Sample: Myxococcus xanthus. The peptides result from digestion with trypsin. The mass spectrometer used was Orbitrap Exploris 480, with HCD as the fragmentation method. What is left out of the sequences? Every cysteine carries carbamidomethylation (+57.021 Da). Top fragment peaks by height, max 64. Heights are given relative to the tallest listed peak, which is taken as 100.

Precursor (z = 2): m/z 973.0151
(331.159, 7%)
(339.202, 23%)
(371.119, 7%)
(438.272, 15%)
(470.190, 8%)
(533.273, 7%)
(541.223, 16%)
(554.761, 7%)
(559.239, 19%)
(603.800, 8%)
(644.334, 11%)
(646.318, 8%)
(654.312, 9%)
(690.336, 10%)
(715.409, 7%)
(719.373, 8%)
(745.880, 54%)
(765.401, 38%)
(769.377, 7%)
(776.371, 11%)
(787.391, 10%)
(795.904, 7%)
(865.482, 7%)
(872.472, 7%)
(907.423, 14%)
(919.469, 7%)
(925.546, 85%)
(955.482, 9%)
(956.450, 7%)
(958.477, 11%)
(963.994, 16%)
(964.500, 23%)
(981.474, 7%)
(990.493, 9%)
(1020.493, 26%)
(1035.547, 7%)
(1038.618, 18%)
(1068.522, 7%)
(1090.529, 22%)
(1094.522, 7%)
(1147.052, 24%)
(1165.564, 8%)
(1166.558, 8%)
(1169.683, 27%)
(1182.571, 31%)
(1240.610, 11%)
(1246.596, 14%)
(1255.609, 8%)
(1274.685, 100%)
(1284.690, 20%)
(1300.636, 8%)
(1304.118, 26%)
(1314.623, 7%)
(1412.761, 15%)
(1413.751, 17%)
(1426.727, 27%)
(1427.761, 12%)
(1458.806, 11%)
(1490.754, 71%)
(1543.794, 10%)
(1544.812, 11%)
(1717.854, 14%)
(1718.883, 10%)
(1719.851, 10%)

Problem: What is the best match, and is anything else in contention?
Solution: KVSSMQDMIPLLEQVAR - high

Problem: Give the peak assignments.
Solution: 925.546 y8 | 1169.683 y10 | 1020.493 b9 | 964.500 parent-NH3 2+ | 1284.690 y11 | 1038.618 y9 | 963.994 parent-H2O 2+ | 1412.761 y12 | 1717.854 y15 | 776.371 b7 | 1543.794 y13 | 715.409 y6 | 533.273 b5
Probable co-eluting peptide: EDGSVAIPEALVPYMGGLK, charge 2, m/z 973.50; its peaks: 559.239 b6 | 765.401 y7 | 769.377 b8 | 1274.685 y12 | 1458.806 y14